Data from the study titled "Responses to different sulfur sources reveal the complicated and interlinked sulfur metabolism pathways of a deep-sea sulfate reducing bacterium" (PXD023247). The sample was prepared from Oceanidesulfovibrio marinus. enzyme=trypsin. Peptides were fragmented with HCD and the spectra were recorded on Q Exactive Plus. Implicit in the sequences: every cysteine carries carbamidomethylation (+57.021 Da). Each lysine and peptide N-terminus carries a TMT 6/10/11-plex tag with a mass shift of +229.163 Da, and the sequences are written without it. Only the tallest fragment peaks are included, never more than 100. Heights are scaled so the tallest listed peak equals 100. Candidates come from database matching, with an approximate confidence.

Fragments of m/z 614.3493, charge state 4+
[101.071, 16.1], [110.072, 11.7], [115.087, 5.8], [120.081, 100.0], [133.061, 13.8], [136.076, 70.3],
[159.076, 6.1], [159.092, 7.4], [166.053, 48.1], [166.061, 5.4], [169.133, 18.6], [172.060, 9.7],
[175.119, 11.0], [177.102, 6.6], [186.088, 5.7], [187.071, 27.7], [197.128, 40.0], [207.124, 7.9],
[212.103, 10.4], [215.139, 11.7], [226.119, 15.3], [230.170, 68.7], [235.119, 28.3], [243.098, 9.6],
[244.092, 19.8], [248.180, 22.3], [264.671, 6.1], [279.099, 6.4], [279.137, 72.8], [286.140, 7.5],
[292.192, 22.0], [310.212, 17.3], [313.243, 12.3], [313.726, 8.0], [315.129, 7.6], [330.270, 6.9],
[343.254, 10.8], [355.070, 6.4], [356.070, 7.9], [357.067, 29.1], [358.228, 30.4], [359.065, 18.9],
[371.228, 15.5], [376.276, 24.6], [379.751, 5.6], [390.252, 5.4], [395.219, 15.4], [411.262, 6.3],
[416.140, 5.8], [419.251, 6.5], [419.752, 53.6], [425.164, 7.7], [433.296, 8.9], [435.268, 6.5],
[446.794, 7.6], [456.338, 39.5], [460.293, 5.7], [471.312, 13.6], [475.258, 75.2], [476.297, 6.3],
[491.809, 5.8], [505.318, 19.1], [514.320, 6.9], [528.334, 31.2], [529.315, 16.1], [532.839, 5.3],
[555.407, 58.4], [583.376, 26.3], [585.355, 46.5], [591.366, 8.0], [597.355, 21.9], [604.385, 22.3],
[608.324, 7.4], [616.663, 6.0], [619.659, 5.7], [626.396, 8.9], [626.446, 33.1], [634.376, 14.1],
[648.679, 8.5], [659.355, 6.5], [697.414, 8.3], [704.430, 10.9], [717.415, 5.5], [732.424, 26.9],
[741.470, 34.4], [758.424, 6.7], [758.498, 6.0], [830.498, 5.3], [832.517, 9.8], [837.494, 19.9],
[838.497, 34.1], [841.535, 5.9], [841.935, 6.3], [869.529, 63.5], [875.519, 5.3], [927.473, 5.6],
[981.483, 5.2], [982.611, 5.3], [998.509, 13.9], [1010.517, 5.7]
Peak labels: {"166.053": "y1 +M(+15.99)", "279.137": "y2 +L", "475.258": "y4 +PV", "832.517": "y5 +K", "529.315": "y7²⁺ +PQ", "343.254": "b1 +L", "456.338": "b2 +I", "555.407": "b3 +V", "626.446": "b4 +A", "741.470": "b5 +D", "869.529": "b6 +Q", "982.611": "b7 +I", "215.139": "y2-CH4SO", "411.262": "y4-CH4SO", "841.535": "a6", "286.140": "internal VAD", "310.212": "internal PVL", "315.129": "internal ADQ", "416.140": "internal ADDN", "583.376": "internal PQK", "697.414": "internal NPQK", "101.071": "immonium Q", "230.170": "intact tag"}
Candidate: LIVADQIADDNPQKPVLM(+15.99) (prob. 0.99)
Mods: oxidation on M18 | Mass error: +3.1 ppm | Neutral mass: 2453.368 Da | Peptide ends: one end was not made by the enzyme | Order not fixed by the main ion series: A8-N11, P12-Q13, P15-V16